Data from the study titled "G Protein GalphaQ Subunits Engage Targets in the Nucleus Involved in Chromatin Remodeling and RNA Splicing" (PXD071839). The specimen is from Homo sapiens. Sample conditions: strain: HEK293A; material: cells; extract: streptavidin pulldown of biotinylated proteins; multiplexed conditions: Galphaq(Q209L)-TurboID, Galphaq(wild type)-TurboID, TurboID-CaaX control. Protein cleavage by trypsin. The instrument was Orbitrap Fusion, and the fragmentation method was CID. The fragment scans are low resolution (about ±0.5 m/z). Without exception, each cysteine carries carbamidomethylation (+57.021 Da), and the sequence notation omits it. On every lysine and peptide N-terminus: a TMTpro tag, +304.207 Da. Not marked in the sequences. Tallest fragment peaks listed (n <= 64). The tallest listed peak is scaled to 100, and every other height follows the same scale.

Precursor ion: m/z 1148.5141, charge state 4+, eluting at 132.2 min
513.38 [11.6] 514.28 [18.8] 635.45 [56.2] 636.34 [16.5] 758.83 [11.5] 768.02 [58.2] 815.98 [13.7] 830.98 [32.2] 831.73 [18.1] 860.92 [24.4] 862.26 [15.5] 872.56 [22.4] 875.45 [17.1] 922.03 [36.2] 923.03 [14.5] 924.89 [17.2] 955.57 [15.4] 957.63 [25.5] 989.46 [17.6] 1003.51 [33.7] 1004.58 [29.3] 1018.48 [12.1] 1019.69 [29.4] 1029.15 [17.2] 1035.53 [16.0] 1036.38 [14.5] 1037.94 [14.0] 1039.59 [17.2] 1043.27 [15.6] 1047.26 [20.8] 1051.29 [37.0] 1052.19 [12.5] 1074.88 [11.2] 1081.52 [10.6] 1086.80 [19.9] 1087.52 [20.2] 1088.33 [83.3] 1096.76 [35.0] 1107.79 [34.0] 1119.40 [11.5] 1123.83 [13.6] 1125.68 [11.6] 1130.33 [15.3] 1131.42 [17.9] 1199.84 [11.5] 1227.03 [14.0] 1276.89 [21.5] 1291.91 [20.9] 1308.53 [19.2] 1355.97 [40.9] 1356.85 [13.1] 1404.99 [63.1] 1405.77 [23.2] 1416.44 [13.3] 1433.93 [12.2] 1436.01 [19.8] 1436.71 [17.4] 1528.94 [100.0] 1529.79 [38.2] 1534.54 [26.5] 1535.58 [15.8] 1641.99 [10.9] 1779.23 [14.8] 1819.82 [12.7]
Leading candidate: WTPPQDSGGREDIVYSVTCEQCWPESGECGPCEASVR via the M+1 peak
Posterior probability: 85%
Other contenders: WTPPQDSGGREDIVYSVTCEQ[Deamidated]CWPESGECGPCEASVR (5%)
A deamidated peptide is hard to tell from a heavier isotope of the unmodified one.
Modifications: only the fixed ones; Monoisotopic mass: 4588.9953 Da; Matched intensity: 38%; Precursor neutral mass: 4590.027 Da (M+1 peak)
Ions assigned for the first candidate: {"875.45": "y8", "1035.53": "y9", "1308.53": "y12", "1534.54": "y14", "768.02": "y14^2+", "860.92": "y15^2+", "1199.84": "y20^2+", "815.98": "b12^2+", "872.56": "b13^2+", "922.03": "b14^2+", "1003.51": "b15^2+", "1047.26": "b16^2+", "1096.76": "b17^2+", "1227.03": "b19^2+", "1291.91": "b20^2+", "1355.97": "b21^2+", "1436.01": "b22^2+", "1528.94": "b23^2+", "1641.99": "b25^2+", "1018.48": "y9-NH3", "1535.58": "y14 M+1"}